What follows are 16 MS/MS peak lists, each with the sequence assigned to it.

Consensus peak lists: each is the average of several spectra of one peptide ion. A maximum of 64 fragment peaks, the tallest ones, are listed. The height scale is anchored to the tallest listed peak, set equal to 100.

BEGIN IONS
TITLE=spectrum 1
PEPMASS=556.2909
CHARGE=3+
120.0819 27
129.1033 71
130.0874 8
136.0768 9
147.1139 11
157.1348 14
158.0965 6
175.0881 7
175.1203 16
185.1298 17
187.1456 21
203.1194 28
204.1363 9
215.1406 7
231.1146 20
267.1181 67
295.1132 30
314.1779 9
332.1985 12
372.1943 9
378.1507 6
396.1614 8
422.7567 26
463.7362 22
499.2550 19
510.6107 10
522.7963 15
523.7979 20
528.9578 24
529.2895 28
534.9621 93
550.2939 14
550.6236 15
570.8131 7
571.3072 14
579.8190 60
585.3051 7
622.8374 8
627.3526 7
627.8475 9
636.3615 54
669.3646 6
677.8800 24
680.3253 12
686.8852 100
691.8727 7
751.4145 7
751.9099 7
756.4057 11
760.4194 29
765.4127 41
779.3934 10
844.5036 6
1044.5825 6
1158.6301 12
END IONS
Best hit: M(+15.99)FTINAEVRKEQGK (confidence 0.99)
What each peak is:
m/z 686.8852: y12++
m/z 534.9621: prec-CH4SO+++
m/z 129.1033: y1-H2O
m/z 267.1181: a2
m/z 579.8190: y10++
m/z 636.3615: y11++
m/z 295.1132: b2
m/z 760.4194: y13++
m/z 120.0819: immonium F
m/z 422.7567: y7++
m/z 677.8800: y12-H2O++
m/z 187.1456: int TI-CO
m/z 231.1146: b2-CH4SO
m/z 550.6236: prec-NH3+++
m/z 522.7963: y9++
m/z 550.2939: prec-H2O+++
m/z 1158.6301: y10
m/z 332.1985: y3
m/z 147.1139: y1
m/z 204.1363: y2
m/z 627.8475: y11-NH3++
m/z 130.0874: y1-NH3
m/z 396.1614: b3
m/z 215.1406: int TI
m/z 570.8131: y10-H2O++
m/z 751.9099: y13-NH3++
m/z 627.3526: y11-H2O++
m/z 751.4145: y13-H2O++
m/z 844.5036: y7
m/z 1044.5825: y9
m/z 378.1507: b3-H2O

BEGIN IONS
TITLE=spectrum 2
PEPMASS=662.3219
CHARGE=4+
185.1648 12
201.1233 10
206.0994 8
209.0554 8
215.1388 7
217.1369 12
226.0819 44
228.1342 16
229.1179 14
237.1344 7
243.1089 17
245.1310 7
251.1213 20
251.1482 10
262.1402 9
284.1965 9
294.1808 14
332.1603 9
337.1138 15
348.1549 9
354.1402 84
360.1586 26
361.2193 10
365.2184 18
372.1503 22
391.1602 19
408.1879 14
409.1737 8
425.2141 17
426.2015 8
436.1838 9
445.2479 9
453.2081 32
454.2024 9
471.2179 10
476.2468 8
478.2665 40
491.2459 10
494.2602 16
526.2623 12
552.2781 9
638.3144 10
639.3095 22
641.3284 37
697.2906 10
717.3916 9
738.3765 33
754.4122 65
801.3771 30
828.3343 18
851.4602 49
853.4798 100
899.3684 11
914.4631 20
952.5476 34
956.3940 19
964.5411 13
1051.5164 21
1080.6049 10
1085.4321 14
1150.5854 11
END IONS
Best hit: MFDRYDAGEQAVLVHIYFTQDK (confidence 0.99)
What each peak is:
m/z 801.3771: y6
m/z 1051.5164: y8
m/z 251.1213: a2
m/z 914.4631: y7
m/z 956.3940: b8
m/z 828.3343: b6
m/z 1085.4321: b9
m/z 526.2623: y8++
m/z 899.3684: b7
m/z 1150.5854: y9
m/z 491.2459: y4
m/z 638.3144: y5
m/z 717.3916: y12++
m/z 262.1402: y2
m/z 348.1549: b5-H2O++

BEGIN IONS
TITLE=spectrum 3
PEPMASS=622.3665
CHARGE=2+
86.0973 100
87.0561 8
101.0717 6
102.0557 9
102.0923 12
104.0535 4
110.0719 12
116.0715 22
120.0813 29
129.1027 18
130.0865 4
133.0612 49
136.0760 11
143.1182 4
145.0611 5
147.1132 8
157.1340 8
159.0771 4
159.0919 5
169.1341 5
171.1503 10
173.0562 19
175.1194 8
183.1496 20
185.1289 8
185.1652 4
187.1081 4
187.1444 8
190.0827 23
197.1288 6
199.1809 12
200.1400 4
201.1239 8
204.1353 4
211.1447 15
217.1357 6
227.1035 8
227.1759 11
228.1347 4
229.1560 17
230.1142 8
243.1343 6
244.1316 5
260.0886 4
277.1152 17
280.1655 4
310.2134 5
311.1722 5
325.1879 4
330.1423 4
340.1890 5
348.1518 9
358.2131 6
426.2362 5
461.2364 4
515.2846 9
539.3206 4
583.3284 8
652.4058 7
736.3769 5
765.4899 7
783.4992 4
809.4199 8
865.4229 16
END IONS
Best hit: LLTQLTLLASGN (confidence 0.99)
What each peak is:
m/z 86.0973: immonium L/I
m/z 133.0612: y1
m/z 190.0827: y2
m/z 173.0562: y2-NH3
m/z 277.1152: y3
m/z 199.1809: a2
m/z 227.1759: b2
m/z 348.1518: y4
m/z 230.1142: int TQ
m/z 87.0561: immonium N
m/z 185.1289: int LA
m/z 157.1340: int LA-CO
m/z 652.4058: b6-H2O
m/z 765.4899: b7-H2O
m/z 101.0717: immonium Q
m/z 310.2134: b3-H2O
m/z 145.0611: int SG
m/z 330.1423: y4-H2O
m/z 783.4992: b7
m/z 461.2364: y5
m/z 260.0886: y3-NH3
m/z 159.0771: int AS

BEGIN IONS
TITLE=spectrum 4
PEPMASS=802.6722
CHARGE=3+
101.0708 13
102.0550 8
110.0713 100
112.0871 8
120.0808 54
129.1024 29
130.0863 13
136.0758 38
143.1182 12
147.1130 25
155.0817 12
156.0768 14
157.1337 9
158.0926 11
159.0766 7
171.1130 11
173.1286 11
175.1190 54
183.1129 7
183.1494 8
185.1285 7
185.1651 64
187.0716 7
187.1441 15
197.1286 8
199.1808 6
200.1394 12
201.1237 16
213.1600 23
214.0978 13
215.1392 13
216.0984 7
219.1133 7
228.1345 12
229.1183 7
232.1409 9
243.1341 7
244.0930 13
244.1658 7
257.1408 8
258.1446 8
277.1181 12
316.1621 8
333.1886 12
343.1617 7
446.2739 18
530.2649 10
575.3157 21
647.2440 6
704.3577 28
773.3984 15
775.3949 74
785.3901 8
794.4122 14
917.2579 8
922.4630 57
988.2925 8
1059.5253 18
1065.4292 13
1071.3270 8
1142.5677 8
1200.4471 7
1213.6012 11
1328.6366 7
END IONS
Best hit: LSC(+57.02)GNGGSHC(+57.02)DAMHFAEELTGR (confidence 0.90)
What each peak is:
m/z 110.0713: immonium H
m/z 775.3949: y7
m/z 922.4630: y8
m/z 175.1190: y1
m/z 120.0808: immonium F
m/z 704.3577: y6
m/z 575.3157: y5
m/z 1059.5253: y9
m/z 446.2739: y4
m/z 201.1237: b2
m/z 187.1441: int LT-CO
m/z 215.1392: int LT
m/z 333.1886: y3
m/z 173.1286: a2
m/z 158.0926: y1-NH3
m/z 530.2649: y9++
m/z 232.1409: y2
m/z 197.1286: int LT-H2O
m/z 102.0550: immonium E
m/z 316.1621: y3-NH3
m/z 112.0871: immonium R-NH3
m/z 187.0716: int DA
m/z 219.1133: int FA
m/z 183.1129: b2-H2O
m/z 243.1341: int EL
m/z 159.0766: int TG

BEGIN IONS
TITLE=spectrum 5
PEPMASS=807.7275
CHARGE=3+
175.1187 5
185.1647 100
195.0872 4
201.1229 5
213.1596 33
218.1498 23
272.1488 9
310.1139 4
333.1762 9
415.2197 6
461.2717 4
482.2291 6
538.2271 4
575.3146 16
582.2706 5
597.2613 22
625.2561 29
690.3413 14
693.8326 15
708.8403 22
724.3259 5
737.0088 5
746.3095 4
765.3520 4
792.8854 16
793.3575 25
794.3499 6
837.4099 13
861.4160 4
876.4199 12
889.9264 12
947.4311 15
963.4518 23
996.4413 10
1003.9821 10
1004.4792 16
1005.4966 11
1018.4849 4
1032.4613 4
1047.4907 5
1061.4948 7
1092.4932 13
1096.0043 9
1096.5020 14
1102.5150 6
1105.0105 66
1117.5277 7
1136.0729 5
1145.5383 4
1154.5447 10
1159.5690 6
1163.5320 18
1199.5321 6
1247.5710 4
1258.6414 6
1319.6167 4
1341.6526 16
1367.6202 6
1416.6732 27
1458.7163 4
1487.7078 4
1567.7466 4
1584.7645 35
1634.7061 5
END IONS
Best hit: LVSDLDGHPAPGVAESWDNKDAK (confidence 0.99)
What each peak is:
m/z 185.1647: a2
m/z 1105.0105: y21++
m/z 1584.7645: y15
m/z 213.1596: b2
m/z 1416.6732: y13
m/z 218.1498: y2
m/z 963.4518: y8
m/z 708.8403: y13++
m/z 1163.5320: y10
m/z 575.3146: y5
m/z 792.8854: y15++
m/z 1004.4792: y19++ isotope
m/z 947.4311: y18++
m/z 690.3413: y6
m/z 1096.5020: y21-NH3++
m/z 837.4099: b8
m/z 1092.4932: y9
m/z 889.9264: y17++
m/z 876.4199: y7
m/z 1005.4966: b10
m/z 1154.5447: y22++
m/z 1003.9821: y19++
m/z 333.1762: y3
m/z 1096.0043: y21-H2O++
m/z 1061.4948: y20++
m/z 415.2197: b4
m/z 1258.6414: b13
m/z 1159.5690: b12
m/z 482.2291: y8++
m/z 737.0088: y21+++
m/z 201.1229: y2-NH3
m/z 582.2706: y10++
m/z 861.4160: y16++
m/z 461.2717: y4
m/z 1487.7078: y14
m/z 195.0872: int GH
m/z 310.1139: int DGH
m/z 1567.7466: y15-NH3
m/z 1319.6167: y12
m/z 1458.7163: b15

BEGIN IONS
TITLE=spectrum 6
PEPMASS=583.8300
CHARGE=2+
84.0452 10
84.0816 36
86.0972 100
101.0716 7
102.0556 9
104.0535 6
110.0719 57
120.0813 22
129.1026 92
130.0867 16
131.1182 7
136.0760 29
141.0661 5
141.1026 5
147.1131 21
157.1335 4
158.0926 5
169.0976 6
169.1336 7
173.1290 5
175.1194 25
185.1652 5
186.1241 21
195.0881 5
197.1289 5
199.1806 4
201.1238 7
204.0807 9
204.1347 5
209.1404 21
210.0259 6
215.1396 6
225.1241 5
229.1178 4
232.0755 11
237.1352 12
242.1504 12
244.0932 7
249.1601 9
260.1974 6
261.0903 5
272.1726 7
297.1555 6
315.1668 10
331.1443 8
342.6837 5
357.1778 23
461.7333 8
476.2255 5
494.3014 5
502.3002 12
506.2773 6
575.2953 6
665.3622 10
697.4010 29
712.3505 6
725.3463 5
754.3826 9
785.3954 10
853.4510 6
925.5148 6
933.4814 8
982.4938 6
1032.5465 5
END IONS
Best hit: LQDIPPSQIR (confidence 0.90)
What each peak is:
m/z 86.0972: immonium L/I
m/z 697.4010: y6
m/z 175.1194: y1
m/z 357.1778: b3
m/z 242.1504: b2
m/z 84.0452: immonium Q-NH3
m/z 101.0716: immonium Q
m/z 925.5148: y8
m/z 158.0926: y1-NH3
m/z 225.1241: b2-NH3

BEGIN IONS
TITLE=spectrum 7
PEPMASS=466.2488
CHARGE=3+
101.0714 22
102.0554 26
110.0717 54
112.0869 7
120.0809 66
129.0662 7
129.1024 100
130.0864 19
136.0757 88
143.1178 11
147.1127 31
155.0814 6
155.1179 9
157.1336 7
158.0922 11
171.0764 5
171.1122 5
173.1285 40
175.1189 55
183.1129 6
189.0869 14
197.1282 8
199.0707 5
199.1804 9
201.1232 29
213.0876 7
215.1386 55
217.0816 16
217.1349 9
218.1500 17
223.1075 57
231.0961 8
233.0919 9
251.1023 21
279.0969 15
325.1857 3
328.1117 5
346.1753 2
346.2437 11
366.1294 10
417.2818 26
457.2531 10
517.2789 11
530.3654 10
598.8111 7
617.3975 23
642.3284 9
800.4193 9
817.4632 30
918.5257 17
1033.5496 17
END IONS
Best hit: LSYDTEASIAKAK (confidence 0.99)
What each peak is:
m/z 129.1024: y1-H2O
m/z 136.0757: immonium Y
m/z 173.1285: a2
m/z 147.1127: y1
m/z 201.1232: b2
m/z 417.2818: y4
m/z 102.0554: immonium E
m/z 617.3975: y6
m/z 130.0864: y1-NH3
m/z 918.5257: y9
m/z 1033.5496: y10
m/z 218.1500: y2
m/z 517.2789: y10++
m/z 346.2437: y3
m/z 366.1294: int SYD
m/z 530.3654: y5
m/z 642.3284: y12++
m/z 598.8111: y11++
m/z 183.1129: b2-H2O
m/z 346.1753: b3-H2O

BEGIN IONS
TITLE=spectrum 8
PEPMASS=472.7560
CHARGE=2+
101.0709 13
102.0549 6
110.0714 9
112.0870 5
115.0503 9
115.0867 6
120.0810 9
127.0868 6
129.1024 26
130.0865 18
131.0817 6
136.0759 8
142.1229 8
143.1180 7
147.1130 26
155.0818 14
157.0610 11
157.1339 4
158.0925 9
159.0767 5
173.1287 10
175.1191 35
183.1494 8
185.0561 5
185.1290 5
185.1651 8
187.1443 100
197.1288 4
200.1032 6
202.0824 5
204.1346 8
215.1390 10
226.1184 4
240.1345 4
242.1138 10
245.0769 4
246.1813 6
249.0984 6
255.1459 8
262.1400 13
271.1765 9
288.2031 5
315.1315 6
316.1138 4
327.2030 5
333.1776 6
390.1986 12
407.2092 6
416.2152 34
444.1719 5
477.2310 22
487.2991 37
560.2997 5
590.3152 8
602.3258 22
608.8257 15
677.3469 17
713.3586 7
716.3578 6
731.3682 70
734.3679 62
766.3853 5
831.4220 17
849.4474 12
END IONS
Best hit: LPGSLSGGEK (confidence 0.99)
What each peak is:
m/z 734.3679: y8
m/z 416.2152: y9++
m/z 129.1024: y1-H2O
m/z 147.1130: y1
m/z 477.2310: y5
m/z 130.0865: y1-NH3
m/z 831.4220: y9
m/z 677.3469: y7
m/z 390.1986: y4
m/z 242.1138: int PGS
m/z 590.3152: y6
m/z 183.1494: a2
m/z 407.2092: y9-H2O++
m/z 716.3578: y8-H2O
m/z 333.1776: y3
m/z 102.0549: immonium E
m/z 202.0824: int SGG

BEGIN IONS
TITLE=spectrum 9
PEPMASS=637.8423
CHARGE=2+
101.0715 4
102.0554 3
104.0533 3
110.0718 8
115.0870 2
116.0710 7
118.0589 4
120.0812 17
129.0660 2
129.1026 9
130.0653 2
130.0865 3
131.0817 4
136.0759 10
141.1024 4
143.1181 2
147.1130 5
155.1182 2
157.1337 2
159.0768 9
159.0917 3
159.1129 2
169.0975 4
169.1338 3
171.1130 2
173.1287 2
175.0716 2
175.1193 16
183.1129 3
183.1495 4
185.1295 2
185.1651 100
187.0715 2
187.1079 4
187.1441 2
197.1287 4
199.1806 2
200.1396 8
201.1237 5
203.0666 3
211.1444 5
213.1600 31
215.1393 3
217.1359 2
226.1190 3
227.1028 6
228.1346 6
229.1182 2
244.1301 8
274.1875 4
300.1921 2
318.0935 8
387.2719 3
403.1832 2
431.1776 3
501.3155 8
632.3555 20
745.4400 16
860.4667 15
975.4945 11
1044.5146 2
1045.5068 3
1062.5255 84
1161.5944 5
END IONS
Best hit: LVSDDIMNLVR (confidence 0.99)
What each peak is:
m/z 185.1651: a2
m/z 1062.5255: y9
m/z 213.1600: b2
m/z 632.3555: y5
m/z 175.1193: y1
m/z 745.4400: y6
m/z 860.4667: y7
m/z 975.4945: y8
m/z 318.0935: int SDD
m/z 200.1396: int NL-CO
m/z 501.3155: y4
m/z 228.1346: int NL
m/z 1161.5944: y10
m/z 201.1237: int DI-CO
m/z 274.1875: y2
m/z 169.0975: int VS-H2O
m/z 187.1079: int VS
m/z 104.0533: immonium M
m/z 203.0666: int SD
m/z 431.1776: int SDDI
m/z 387.2719: y3
m/z 1045.5068: y9-NH3
m/z 229.1182: int DI
m/z 300.1921: b3
m/z 1044.5146: y9-H2O
m/z 159.1129: int VS-CO
m/z 175.0716: int SD-CO

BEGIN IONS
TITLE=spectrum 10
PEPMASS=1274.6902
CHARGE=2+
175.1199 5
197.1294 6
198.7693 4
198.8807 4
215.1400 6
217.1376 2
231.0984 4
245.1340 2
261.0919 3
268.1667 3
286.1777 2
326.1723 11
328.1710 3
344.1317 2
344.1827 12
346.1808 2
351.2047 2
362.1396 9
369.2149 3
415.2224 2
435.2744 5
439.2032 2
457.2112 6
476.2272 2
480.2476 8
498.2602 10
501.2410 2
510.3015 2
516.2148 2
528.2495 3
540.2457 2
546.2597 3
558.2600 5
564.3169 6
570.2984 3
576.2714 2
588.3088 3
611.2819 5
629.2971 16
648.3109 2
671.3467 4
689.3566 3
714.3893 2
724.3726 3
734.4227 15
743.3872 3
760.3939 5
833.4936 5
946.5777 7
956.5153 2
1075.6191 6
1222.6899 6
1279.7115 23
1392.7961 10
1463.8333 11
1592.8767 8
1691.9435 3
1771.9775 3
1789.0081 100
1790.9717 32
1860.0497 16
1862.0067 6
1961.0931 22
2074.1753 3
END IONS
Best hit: LTEMITAPVEALGFELVGIEFIR (confidence 0.99)
What each peak is:
m/z 1789.0081: y16
m/z 1279.7115: y11
m/z 1961.0931: y18
m/z 1860.0497: y17
m/z 734.4227: y6
m/z 344.1827: b3
m/z 326.1723: b3-H2O
m/z 1463.8333: y13
m/z 1392.7961: y12
m/z 362.1396: int TEM
m/z 1592.8767: y14
m/z 946.5777: y8
m/z 564.3169: y4
m/z 197.1294: b2-H2O
m/z 1075.6191: y9
m/z 457.2112: b4-H2O
m/z 215.1400: b2
m/z 1222.6899: y10
m/z 833.4936: y7
m/z 760.3939: b7
m/z 435.2744: y3
m/z 175.1199: y1
m/z 671.3467: b6-H2O
m/z 231.0984: int TE
m/z 261.0919: int EM
m/z 588.3088: b5
m/z 268.1667: int APV
m/z 570.2984: b5-H2O
m/z 2074.1753: y19
m/z 1691.9435: y15
m/z 328.1710: int MIT-H2O
m/z 369.2149: int TAPV
m/z 689.3566: b6
m/z 1771.9775: y16-NH3
m/z 286.1777: int ITA
m/z 510.3015: int PVEAL
m/z 956.5153: b9
m/z 245.1340: int MI
m/z 217.1376: int MI-CO
m/z 346.1808: int MIT
m/z 344.1317: int TEM-H2O

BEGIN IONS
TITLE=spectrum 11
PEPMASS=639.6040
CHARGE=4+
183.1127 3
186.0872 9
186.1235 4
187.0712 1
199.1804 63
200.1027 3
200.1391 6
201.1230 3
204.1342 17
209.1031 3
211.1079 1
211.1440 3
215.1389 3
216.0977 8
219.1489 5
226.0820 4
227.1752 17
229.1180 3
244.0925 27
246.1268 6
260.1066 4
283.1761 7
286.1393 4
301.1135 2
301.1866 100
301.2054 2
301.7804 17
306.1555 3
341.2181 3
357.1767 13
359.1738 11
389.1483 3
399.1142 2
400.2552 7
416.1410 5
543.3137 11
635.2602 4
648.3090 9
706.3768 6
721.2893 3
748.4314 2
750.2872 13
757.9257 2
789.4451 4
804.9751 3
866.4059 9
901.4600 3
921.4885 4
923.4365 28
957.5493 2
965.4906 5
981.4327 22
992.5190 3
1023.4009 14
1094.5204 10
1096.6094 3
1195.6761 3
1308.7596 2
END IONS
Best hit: LLNADDPAHIALRPSATSLAQVPGK (confidence 0.90)
What each peak is:
m/z 301.1866: y3
m/z 199.1804: a2
m/z 204.1342: y2
m/z 227.1752: b2
m/z 357.1767: int PSAT
m/z 400.2552: y4
m/z 283.1761: y3-H2O
m/z 416.1410: int NADD
m/z 186.1235: y2-H2O
m/z 341.2181: b3
m/z 306.1555: int PAH
m/z 804.9751: y16++
m/z 957.5493: y19++
m/z 748.4314: y15++
m/z 301.1135: int NAD

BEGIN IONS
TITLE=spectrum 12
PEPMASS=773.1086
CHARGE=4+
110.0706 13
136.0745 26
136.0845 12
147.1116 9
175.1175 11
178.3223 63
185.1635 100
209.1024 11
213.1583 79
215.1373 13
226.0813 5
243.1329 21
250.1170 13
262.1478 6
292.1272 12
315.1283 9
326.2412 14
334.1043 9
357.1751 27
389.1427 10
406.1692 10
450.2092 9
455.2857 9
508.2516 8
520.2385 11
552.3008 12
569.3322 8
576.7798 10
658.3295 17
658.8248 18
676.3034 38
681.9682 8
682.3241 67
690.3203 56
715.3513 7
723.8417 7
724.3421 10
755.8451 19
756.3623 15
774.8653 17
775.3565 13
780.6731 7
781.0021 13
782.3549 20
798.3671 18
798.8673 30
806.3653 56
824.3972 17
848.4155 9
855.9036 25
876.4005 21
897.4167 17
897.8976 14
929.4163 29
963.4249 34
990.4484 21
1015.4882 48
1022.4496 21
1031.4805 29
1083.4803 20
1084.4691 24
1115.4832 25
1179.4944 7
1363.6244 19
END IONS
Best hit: LVIENYQGEGEM(+15.99)VTM(+15.99)PNHPNKPEMGSR (confidence 0.99)
What each peak is:
m/z 185.1635: a2
m/z 213.1583: b2
m/z 682.3241: y12++
m/z 806.3653: y14++
m/z 1015.4882: y9
m/z 676.3034: y6
m/z 929.4163: y16++
m/z 357.1751: int IEN
m/z 136.0745: immonium Y
m/z 855.9036: y15++
m/z 1115.4832: y20++
m/z 243.1329: int IE
m/z 1022.4496: y18++
m/z 990.4484: y18-CH4SO++
m/z 1083.4803: y20-CH4SO++
m/z 755.8451: y13++
m/z 1363.6244: y12
m/z 897.4167: y16-CH4SO++
m/z 326.2412: b3
m/z 110.0706: immonium H
m/z 215.1373: int IE-CO
m/z 292.1272: int YQ
m/z 552.3008: b5-NH3
m/z 175.1175: y1
m/z 520.2385: int IENY
m/z 724.3421: y13-CH4SO++ isotope
m/z 576.7798: y10++
m/z 406.1692: int NYQ
m/z 315.1283: int QGE
m/z 450.2092: y4
m/z 334.1043: int GEM(+15.99)
m/z 455.2857: b4
m/z 508.2516: y9++
m/z 569.3322: b5
m/z 681.9682: y18+++
m/z 1179.4944: y21++
m/z 715.3513: b6-NH3
m/z 723.8417: y13-CH4SO++
m/z 262.1478: y2

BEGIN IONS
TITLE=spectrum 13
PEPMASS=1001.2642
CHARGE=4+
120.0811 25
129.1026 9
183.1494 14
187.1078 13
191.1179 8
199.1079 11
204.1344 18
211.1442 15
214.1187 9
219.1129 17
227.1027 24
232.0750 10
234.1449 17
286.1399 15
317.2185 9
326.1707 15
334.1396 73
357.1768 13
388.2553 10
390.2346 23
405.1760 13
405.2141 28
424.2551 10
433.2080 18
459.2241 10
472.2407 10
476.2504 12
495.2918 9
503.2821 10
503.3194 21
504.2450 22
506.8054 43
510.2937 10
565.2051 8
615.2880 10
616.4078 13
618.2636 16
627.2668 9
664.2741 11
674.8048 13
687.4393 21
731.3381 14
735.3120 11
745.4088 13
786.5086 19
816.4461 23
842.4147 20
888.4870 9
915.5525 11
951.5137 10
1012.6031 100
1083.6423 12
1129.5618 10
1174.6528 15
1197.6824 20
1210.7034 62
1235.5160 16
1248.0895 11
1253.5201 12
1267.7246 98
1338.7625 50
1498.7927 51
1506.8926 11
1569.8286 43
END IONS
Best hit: LTAGEMQGGC(+57.02)FTISSIGGLGTTHFAPIVN(+0.98)APEVAILGVSK (confidence 0.90)
What each peak is:
m/z 1012.6031: y10
m/z 506.8054: y10++
m/z 120.0811: immonium F
m/z 390.2346: y4
m/z 687.4393: y7
m/z 503.3194: y5
m/z 786.5086: y8
m/z 234.1449: y2
m/z 1235.5160: b12-H2O
m/z 286.1399: int VN(+0.98)A
m/z 326.1707: int PEV
m/z 731.3381: b7
m/z 616.4078: y6
m/z 187.1078: y4-NH3++
m/z 1253.5201: b12
m/z 1083.6423: y11
m/z 915.5525: y9
m/z 1248.0895: b25++
m/z 472.2407: b5
m/z 510.2937: int PEVAI
m/z 129.1026: y1-H2O

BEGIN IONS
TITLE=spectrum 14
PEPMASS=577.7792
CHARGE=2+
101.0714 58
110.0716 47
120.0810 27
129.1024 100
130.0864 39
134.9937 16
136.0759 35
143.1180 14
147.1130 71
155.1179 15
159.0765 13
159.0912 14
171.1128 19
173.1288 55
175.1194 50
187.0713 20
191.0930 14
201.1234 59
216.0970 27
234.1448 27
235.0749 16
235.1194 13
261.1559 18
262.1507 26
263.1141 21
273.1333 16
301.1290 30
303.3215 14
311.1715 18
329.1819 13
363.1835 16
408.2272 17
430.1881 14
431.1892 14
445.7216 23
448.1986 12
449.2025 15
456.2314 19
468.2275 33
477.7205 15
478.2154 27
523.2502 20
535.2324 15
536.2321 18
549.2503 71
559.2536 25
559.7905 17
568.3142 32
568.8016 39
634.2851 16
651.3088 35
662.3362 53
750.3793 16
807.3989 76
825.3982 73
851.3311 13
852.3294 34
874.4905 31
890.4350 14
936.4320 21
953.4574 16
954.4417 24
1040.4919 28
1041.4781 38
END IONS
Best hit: LSM(+15.99)GVQDFNK (confidence 0.99)
What each peak is:
m/z 129.1024: y1-H2O
m/z 807.3989: y7
m/z 147.1130: y1
m/z 201.1234: b2
m/z 101.0714: immonium Q
m/z 173.1288: a2
m/z 130.0864: y1-NH3
m/z 1041.4781: y9
m/z 651.3088: y5
m/z 568.3142: b6-CH4SO
m/z 120.0810: immonium F
m/z 954.4417: y8
m/z 445.7216: y8-CH4SO++
m/z 936.4320: y8-H2O
m/z 523.2502: y4
m/z 261.1559: y2
m/z 408.2272: y3
m/z 634.2851: y5-NH3
m/z 750.3793: y6
m/z 477.7205: y8++
m/z 890.4350: y8-CH4SO

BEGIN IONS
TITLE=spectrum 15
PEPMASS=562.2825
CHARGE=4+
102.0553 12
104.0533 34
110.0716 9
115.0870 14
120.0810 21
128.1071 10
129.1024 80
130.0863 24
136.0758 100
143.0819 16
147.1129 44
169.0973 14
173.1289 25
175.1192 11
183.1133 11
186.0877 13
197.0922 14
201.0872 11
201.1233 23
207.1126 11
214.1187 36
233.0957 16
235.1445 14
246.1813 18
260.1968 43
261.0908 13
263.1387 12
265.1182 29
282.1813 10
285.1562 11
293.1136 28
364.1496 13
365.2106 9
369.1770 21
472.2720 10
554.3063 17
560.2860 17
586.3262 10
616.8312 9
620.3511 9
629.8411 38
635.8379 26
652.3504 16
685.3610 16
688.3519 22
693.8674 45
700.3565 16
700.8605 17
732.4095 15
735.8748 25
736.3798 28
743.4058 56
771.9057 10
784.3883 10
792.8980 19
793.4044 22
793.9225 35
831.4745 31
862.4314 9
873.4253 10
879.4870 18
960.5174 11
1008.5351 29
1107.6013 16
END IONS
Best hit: MELKDYYAIM(+15.99)GVKPTDDLK (confidence 0.90)
What each peak is:
m/z 136.0758: immonium Y
m/z 129.1024: y1-H2O
m/z 147.1129: y1
m/z 260.1968: y2
m/z 104.0533: immonium M
m/z 130.0863: y1-NH3
m/z 688.3519: y6
m/z 560.2860: y10++
m/z 652.3504: y12++
m/z 233.0957: a2
m/z 261.0908: b2
m/z 102.0553: immonium E
m/z 616.8312: y11++
m/z 620.3511: y12-CH4SO++

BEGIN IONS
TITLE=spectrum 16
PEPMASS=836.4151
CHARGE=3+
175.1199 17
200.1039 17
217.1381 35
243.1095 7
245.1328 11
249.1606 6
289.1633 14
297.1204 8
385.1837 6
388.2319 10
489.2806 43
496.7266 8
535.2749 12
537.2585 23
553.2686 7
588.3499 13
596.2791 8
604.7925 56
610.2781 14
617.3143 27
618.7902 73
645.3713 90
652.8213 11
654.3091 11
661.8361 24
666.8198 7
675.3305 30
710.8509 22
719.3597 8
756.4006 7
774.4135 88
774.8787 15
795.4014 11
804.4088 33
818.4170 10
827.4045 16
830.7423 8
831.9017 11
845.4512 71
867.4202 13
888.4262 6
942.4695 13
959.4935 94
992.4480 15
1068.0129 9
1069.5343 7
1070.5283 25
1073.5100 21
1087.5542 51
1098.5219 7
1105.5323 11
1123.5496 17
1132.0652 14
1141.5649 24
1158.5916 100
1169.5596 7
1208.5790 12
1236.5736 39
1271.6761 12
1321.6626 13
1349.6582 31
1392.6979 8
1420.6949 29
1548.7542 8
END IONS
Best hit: LMKEDRDANYIAQNAEGVTVNR (confidence 0.99)
What each peak is:
m/z 1158.5916: y11
m/z 645.3713: y6
m/z 774.4135: y7
m/z 618.7902: b10++
m/z 845.4512: y8
m/z 1087.5542: y10
m/z 489.2806: y4
m/z 1236.5736: b10
m/z 217.1381: a2
m/z 1349.6582: b11
m/z 675.3305: b11++
m/z 1420.6949: b12
m/z 1070.5283: y10-NH3
m/z 1141.5649: y11-NH3
m/z 537.2585: b9++
m/z 710.8509: b12++
m/z 1073.5100: b9
m/z 175.1199: y1
m/z 200.1039: int AQ
m/z 1123.5496: y20-NH3++
m/z 774.8787: b13++
m/z 289.1633: y2
m/z 1132.0652: y20++
m/z 610.2781: b10-NH3++
m/z 1321.6626: a11
m/z 867.4202: b15++
m/z 588.3499: y5
m/z 1271.6761: y12
m/z 535.2749: y10-H2O++
m/z 1208.5790: a10
m/z 831.9017: b14++
m/z 245.1328: b2
m/z 388.2319: y3
m/z 1068.0129: y19++
m/z 1548.7542: b13
m/z 830.7423: prec-NH3+++
m/z 1392.6979: a12
m/z 1069.5343: y10-H2O
m/z 666.8198: b11-NH3++
m/z 243.1095: int QN
m/z 888.4262: b7
m/z 385.1837: int AQNA

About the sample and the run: Sample origin: Escherichia coli. For these spectra the fragmentation method was HCD.